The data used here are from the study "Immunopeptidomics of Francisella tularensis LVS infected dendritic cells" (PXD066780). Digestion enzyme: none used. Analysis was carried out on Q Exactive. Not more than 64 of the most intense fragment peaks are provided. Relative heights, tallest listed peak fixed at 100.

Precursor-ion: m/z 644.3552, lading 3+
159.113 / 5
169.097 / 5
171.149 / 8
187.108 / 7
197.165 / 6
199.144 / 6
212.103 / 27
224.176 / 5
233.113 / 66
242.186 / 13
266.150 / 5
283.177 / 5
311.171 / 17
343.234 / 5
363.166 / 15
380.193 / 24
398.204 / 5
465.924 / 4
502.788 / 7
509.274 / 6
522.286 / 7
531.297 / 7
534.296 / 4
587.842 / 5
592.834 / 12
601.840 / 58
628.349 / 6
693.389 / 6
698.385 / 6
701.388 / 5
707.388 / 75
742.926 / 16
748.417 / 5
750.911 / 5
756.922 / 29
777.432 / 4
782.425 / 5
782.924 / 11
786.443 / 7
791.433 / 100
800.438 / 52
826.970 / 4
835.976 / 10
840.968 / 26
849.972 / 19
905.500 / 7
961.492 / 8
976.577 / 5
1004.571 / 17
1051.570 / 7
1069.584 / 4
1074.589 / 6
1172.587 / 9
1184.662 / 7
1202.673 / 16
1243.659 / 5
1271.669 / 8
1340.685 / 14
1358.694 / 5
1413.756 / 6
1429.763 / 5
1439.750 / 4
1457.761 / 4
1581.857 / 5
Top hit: KLTGMAFRVPTPNVSVVD 99%
Mods: none | Calculated mass: 1930.0346 Da | Precursor mass error: +4.7 ppm
Peak assignments: 233.113: y2 +VD, 242.186: b2 +KL, 343.234: b3 +T, 531.297: b5 +GM, 266.150: b5²⁺, 905.500: b8 +AFR, 1004.571: b9 +V, 502.788: b9²⁺, 1202.673: b11 +PT, 601.840: b11²⁺, 1413.756: b13 +PN, 707.388: b13²⁺, 756.922: b14²⁺ +V, 800.438: b15²⁺ +S, 849.972: b16²⁺ +V, 224.176: b2-H2O, 1184.662: b11-H2O, 592.834: b11-H2O²⁺, 698.385: b13-H2O²⁺, 1581.857: b15-H2O, 791.433: b15-H2O²⁺, 840.968: b16-H2O²⁺, 976.577: a9, 159.113: VS-CO internal, 169.097: VS-H2O internal, 171.149: VV-CO internal, 187.108: VS internal, 199.144: VV internal, 212.103: PN internal, 311.171: PNV internal, 398.204: PNVS internal, 509.274: PTPNV internal